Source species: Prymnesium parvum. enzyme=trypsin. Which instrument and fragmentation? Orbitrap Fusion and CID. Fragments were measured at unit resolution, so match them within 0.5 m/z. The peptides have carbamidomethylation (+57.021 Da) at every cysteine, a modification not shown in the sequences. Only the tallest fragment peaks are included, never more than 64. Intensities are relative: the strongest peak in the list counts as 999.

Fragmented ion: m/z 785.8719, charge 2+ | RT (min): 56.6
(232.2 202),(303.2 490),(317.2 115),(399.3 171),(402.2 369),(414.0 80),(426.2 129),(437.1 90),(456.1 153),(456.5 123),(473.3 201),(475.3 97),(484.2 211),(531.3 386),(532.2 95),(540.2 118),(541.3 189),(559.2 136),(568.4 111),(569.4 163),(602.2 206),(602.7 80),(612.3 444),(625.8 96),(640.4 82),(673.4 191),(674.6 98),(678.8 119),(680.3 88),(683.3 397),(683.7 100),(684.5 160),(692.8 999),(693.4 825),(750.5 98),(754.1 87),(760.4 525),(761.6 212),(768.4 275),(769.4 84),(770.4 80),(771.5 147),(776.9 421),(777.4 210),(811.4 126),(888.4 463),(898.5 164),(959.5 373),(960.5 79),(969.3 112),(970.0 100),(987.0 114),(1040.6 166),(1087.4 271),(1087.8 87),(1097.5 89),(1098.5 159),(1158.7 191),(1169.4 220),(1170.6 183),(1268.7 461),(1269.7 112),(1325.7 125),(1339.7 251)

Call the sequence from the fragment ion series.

Precursor: m/z 785.8719; charge: 2+; neutral mass: 1569.729 Da.

The y-ion series, read from the C-terminus, with a start of 19.018 (water plus a proton):
y2 232.2: +213.2 = maybe G + R, or N + V; order not shown
y3 303.2: +71.0 = A
y4 402.2: +99.0 = V
y5 531.3: +129.1 = E
y6 602.2: +70.9 = A
y7 673.4: +71.2 = A
y8 760.4: +87.0 = S
y9 888.4: +128.0 = K/Q
y10 959.5: +71.1 = A
y11 1087.4: +127.9 = K/Q
y12 1158.7: +71.3 = A
Interval from the last y ion to the full peptide (MH+): 412.0 = a gap (residues unknown)

Beginning at a proton (1.007), read the b ions from the N-terminus:
b ion 484.2: +483.2 = a gap (residues unknown)
b ion 612.3: +128.1 = K/Q
b ion 683.3: +71.0 = A
b ion 811.4: +128.1 = K/Q
b ion 898.5: +87.1 = S
b ion 969.3: +70.8 = A
b ion 1040.6: +71.3 = A
b ion 1169.4: +128.8 = E
b ion 1268.7: +99.3 = V
b ion 1339.7: +71.0 = A
From: last b ion; to: whole peptide (MH+ - H2O); difference: 213.0 = maybe G + R, or N + V; order not shown

Result: [412.0]A(K/Q)A(K/Q)SAAEVA[213.2], incomplete where a mass is shown.

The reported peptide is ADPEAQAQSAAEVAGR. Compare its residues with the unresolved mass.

412.0 Da is ADPE, whose residues add up to 412.159.
213.2 Da is GR, whose residues add up to 213.123.
Peptide mass: 1569.738 Da (calculated).

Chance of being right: 99%
Matched peaks:
692.8 → y14^2
760.4 → y8
303.2 → y3
888.4 → y9
1268.7 → b13
612.3 → b6
776.9 → prec-18^2
683.3 → b7
531.3 → y5
959.5 → y10
402.2 → y4
1087.4 → y11
1339.7 → b14
1169.4 → b12
761.6 → y8+i
484.2 → b5
602.2 → y6
232.2 → y2
673.4 → y7
1158.7 → y12
1170.6 → b12+i
1040.6 → b11
898.5 → b9
811.4 → b8
1269.7 → b13+i
969.3 → b10
750.5 → y15^2
674.6 → y7+i
532.2 → y5+i
960.5 → y10+i